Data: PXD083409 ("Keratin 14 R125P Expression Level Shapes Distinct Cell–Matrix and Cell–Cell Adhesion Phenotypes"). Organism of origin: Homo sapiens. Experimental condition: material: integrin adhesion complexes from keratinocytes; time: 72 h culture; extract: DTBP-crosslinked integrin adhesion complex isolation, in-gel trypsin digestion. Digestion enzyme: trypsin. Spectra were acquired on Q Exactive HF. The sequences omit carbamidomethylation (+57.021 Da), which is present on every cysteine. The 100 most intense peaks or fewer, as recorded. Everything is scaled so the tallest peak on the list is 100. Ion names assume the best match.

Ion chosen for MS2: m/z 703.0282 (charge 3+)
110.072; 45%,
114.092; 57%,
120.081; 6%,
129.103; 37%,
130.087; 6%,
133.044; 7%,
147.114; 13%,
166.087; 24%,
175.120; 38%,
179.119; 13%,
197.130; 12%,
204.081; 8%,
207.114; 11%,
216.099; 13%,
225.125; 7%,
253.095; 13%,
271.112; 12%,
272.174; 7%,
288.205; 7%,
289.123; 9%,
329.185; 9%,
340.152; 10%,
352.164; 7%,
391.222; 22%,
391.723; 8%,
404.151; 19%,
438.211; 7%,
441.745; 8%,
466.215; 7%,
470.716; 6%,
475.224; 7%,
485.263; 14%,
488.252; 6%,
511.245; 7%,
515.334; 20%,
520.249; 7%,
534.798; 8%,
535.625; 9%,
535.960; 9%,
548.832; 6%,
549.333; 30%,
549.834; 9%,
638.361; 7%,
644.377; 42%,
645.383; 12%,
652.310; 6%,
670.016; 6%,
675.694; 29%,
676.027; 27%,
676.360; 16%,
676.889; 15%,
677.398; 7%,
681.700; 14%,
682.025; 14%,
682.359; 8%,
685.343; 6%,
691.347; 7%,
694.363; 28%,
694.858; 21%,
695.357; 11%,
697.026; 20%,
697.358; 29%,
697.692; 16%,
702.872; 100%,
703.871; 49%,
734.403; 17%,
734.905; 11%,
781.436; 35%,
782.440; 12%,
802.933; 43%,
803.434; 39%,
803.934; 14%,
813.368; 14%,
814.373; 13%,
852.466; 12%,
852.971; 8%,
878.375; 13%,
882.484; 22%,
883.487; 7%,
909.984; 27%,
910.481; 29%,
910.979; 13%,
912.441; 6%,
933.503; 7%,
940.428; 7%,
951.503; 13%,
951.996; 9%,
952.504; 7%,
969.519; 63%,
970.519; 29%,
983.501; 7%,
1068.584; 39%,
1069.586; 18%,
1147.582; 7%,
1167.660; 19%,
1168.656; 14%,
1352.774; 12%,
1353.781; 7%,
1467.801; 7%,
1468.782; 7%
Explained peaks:
- 110.072: immonium H
- 114.092: a1
- 175.120: y1
- 225.125: b2-CH4SO
- 253.095: internal HD
- 271.112: b2-H2O
- 288.205: y2
- 289.123: b2
- 340.152: b3-CH4SO
- 352.164: internal DVH
- 391.222: y6^2
- 391.723: y6^2+i
- 404.151: b3
- 438.211: internal HDGK
- 441.745: y7^2
- 470.716: b8^2
- 485.263: y8^2
- 511.245: b9-H2O^2
- 515.334: y4
- 520.249: b9^2
- 534.798: y9^2
- 644.377: y5
- 645.383: y5+i
- 676.889: y12^2
- 681.700: prec-CH4SO^3
- 697.026: prec-H2O^3
- 697.358: prec-NH3^3
- 697.692: prec-NH3^3+i
- 734.403: y13^2
- 734.905: y13^2+i
- 781.436: y6
- 782.440: y6+i
- 802.933: y14^2
- 803.434: y14^2+i
- 803.934: y14^2+2i
- 852.466: y15^2
- 852.971: y15^2+i
- 882.484: y7
- 883.487: y7+i
- 909.984: y16^2
- 910.481: y16^2+i
- 910.979: y16^2+2i
- 940.428: b8
- 951.503: y8-H2O
- 952.504: y8-H2O+i
- 969.519: y8
- 970.519: y8+i
- 983.501: y17^2
- 1068.584: y9
- 1069.586: y9+i
- 1167.660: y10
- 1168.656: y10+i
- 1352.774: y12
- 1353.781: y12+i
- 1467.801: y13
Interpretation: (ac)-VM(ox)DVHDGKVVSTHEQVLR
Chance of being right: 0.85
Runners-up: none of these (prob. 0.15)
Modified residues: acetylation on the N-terminus and oxidation on M2; Formula: C89H147N27O30S; Monoisotopic mass: 2106.0528 Da; Precursor mass error: +4.7 ppm; Bond coverage: 15 of 17; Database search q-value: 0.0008; Source protein: Keratin, type I cytoskeletal 14 (KRT14, P02533); Taxon: Homo sapiens; Order not shown by the fragments: G7-K8, Q15-V16